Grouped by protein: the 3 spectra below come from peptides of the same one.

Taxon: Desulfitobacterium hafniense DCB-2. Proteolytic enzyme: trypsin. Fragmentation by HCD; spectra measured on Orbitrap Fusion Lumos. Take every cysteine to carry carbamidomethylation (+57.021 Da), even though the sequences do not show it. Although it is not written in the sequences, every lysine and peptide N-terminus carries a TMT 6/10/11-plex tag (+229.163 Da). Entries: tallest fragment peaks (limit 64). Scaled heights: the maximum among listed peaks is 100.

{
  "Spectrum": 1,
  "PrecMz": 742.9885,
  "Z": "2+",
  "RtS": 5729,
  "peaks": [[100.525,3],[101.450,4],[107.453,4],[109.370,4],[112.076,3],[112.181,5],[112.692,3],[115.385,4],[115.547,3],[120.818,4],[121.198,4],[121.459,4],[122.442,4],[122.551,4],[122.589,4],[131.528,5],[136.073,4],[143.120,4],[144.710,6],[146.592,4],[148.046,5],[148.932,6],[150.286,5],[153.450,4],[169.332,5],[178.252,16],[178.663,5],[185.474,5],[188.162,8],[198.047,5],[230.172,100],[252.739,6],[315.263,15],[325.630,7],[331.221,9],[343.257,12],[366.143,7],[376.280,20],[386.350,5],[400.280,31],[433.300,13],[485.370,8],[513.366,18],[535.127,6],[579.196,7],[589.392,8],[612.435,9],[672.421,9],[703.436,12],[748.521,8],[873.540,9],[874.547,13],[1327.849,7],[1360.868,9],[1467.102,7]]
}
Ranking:
1) IGIVGINGVGK (prob. 0.99)
Annotated peaks: 230.172: cleaved tag, 315.263: a1, 343.257: b1, 376.280: y1, 400.280: b2, 433.300: y2, 485.370: a3, 513.366: b3, 589.392: y4, 612.435: b4, 703.436: y5, 873.540: y7

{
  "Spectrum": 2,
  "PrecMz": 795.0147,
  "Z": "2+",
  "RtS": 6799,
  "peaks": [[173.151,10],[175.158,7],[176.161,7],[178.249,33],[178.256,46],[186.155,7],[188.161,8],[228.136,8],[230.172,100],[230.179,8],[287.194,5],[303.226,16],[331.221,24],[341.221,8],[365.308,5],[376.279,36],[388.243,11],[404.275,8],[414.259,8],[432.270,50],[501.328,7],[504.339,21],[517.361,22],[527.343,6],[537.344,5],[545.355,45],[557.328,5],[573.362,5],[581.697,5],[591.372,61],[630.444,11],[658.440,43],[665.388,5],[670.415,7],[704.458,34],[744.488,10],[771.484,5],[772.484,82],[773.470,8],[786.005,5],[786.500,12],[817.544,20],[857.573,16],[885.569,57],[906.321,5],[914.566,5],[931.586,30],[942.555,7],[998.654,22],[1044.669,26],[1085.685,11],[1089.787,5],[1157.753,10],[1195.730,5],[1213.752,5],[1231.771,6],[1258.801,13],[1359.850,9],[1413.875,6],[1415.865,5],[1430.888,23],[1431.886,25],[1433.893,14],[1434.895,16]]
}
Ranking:
1) TTLLNLLSQK (prob. 0.99)
Annotated peaks: 228.136: int(LN), 230.172: cleaved tag, 303.226: a1, 331.221: b1, 341.221: int(LLN), 376.279: y1, 404.275: a2, 414.259: b2-H2O, 432.270: b2, 504.339: y2, 517.361: a3, 527.343: b3-H2O, 545.355: b3, 573.362: y3-H2O, 591.372: y3, 630.444: a4, 658.440: b4, 704.458: y4, 744.488: a5, 772.484: b5, 786.005: parent-H2O(2+), 786.500: parent-NH3(2+), 817.544: y5, 857.573: a6, 885.569: b6, 914.566: y6-NH3, 931.586: y6, 998.654: b7, 1044.669: y7, 1085.685: b8, 1157.753: y8, 1195.730: b9-H2O, 1213.752: b9, 1258.801: y9

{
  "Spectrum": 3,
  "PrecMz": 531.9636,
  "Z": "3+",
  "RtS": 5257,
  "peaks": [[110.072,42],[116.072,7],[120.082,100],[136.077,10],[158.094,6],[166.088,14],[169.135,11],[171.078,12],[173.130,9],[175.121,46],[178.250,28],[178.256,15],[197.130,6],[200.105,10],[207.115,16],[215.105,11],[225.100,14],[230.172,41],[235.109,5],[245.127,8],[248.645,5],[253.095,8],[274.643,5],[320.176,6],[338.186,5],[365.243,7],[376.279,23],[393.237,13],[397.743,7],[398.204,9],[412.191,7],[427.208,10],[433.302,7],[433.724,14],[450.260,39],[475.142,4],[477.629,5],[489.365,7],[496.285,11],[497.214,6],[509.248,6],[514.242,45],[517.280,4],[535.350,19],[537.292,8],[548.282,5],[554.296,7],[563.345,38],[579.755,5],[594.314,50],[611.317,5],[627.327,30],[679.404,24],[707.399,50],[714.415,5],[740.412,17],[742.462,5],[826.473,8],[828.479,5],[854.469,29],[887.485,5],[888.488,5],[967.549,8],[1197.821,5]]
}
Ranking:
1) YSGGLFLISHDR (prob. 0.98)
Annotated peaks: 110.072: imm(H), 120.082: imm(F), 136.077: imm(Y), 158.094: y1-NH3, 175.121: y1, 225.100: int(SH), 230.172: cleaved tag, 253.095: int(HD), 320.176: int(ISH-H2O), 338.186: int(ISH), 365.243: a1, 393.237: b1, 427.208: y3, 497.214: y4-NH3, 514.242: y4, 537.292: b3, 594.314: b4, 627.327: y5, 679.404: a5, 707.399: b5, 740.412: y6, 826.473: a6, 854.469: b6, 887.485: y7, 888.488: y7 13C, 967.549: b7

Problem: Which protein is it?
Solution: ABC transporter related (Dhaf_1085, B8FZS1).

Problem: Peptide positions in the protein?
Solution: IGIVGINGVGK (16-26), TTLLNLLSQK (27-36), YSGGLFLISHDR (127-138).

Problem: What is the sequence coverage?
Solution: Coverage: 33 of 534 residues, 6%.